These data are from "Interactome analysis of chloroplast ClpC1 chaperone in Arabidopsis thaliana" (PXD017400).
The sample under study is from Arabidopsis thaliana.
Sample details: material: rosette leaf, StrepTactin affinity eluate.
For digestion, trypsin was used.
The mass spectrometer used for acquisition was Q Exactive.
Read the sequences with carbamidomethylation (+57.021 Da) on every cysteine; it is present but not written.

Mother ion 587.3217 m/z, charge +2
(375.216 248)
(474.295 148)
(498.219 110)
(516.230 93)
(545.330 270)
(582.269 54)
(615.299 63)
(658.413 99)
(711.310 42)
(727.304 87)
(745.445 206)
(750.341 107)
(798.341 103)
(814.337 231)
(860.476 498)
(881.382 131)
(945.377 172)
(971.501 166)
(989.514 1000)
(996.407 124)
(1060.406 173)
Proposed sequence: ALEDSIAVLDK [secure, 99%]
Elemental formula: C51H88N12O19 | Calculated mass: 1172.6289 Da | Share of listed intensity explained: 63% | Neutral mass: 1172.629 Da
Labelled peaks: 989.514 (y9); 860.476 (y8); 545.330 (y5); 745.445 (y7); 971.501 (y9-18); 474.295 (y4); 498.219 (b5-18); 658.413 (y6); 516.230 (b5)